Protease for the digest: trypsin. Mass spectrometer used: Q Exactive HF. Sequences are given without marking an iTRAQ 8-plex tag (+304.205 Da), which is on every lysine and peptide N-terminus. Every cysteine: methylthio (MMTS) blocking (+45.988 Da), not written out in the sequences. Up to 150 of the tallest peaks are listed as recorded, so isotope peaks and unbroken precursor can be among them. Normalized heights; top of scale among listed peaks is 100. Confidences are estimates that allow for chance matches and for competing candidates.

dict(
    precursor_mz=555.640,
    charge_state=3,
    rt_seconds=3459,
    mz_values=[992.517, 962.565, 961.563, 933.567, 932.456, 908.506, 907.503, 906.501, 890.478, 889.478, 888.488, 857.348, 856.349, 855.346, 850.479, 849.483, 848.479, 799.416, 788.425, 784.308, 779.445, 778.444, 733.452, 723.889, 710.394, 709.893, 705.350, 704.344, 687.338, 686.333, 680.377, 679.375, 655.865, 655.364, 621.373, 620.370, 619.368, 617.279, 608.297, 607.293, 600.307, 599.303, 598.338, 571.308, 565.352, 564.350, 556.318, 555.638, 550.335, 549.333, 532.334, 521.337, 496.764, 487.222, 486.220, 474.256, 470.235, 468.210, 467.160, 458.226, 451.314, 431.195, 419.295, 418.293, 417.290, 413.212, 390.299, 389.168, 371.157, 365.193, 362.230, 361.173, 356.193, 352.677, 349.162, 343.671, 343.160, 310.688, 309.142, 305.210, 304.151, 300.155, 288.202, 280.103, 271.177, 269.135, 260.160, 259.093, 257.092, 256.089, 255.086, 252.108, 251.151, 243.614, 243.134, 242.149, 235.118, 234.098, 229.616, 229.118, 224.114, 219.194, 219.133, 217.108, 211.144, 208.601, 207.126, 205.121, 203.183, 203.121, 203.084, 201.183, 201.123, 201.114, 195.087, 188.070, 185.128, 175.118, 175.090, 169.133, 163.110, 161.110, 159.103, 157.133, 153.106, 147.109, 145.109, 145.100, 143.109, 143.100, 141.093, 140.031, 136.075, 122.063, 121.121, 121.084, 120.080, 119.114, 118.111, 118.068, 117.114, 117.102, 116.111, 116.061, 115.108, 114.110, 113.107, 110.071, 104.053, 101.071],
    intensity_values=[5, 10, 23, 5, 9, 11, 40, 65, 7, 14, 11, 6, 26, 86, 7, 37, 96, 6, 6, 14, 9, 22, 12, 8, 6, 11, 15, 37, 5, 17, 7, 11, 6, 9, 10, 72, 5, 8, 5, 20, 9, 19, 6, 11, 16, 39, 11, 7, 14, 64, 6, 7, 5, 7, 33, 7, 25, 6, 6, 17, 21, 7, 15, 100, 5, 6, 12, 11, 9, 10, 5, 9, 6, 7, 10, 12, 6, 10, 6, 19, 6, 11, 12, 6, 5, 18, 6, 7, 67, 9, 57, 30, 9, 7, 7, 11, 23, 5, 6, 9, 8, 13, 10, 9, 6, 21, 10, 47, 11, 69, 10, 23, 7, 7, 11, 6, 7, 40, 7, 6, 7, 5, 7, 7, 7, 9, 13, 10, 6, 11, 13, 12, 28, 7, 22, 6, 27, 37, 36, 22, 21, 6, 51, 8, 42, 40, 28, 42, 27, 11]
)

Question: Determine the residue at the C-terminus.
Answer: S, that is, serine.

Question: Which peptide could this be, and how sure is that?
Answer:
1. IMALDLPHGGHLS (99%)

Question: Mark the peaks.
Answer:
m/z 104.053: Imm-M
m/z 110.071: Imm-H
m/z 113.107: reporter
m/z 114.110: reporter
m/z 115.108: reporter
m/z 116.111: reporter
m/z 117.102: reporter
m/z 117.114: reporter
m/z 118.111: reporter
m/z 119.114: reporter
m/z 121.121: reporter
m/z 201.123: y2-H2O+
m/z 219.133: y2+
m/z 252.108: HGG internal
m/z 300.155: ALD internal
m/z 304.151: y6++
m/z 305.210: whole tag
m/z 343.671: y7-H2O++
m/z 349.162: PHGG internal
m/z 352.677: y7++
m/z 356.193: y3+
m/z 365.193: GGHL internal
m/z 389.168: HGGH internal
m/z 390.299: a1+
m/z 413.212: y4+
m/z 418.293: b1+
m/z 419.295: b1+ iso1
m/z 431.195: MALD internal
m/z 470.235: y5+
m/z 486.220: PHGGH internal
m/z 487.222: PHGGH internal iso1
m/z 521.337: a2+
m/z 549.333: b2+
m/z 550.335: b2+ iso1
m/z 555.638: precursor+++
m/z 598.338: b8++
m/z 599.303: PHGGHL internal
m/z 600.307: PHGGHL internal iso1
m/z 607.293: y6+
m/z 608.297: y6+ iso1
m/z 620.370: b3+
m/z 621.373: b3+ iso1
m/z 655.364: b10++
m/z 655.865: b10++ iso1
m/z 686.333: y7-H2O+
m/z 687.338: y7-H2O+ iso1
m/z 704.344: y7+
m/z 705.350: y7+ iso1
m/z 723.889: b11++
m/z 733.452: b4+
m/z 799.416: y8-H2O+
m/z 848.479: b5+
m/z 849.483: b5+ iso1
m/z 850.479: b5+ iso2
m/z 932.456: y9+
m/z 933.567: a6+
m/z 961.563: b6+
m/z 962.565: b6+ iso1

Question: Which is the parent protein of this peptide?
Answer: Serine hydroxymethyltransferase (LOC123096060, A0A0C4BJE5), residues 160 to 172; it is shared, with other genes numbering 1.

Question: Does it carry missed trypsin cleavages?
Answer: No missed sites.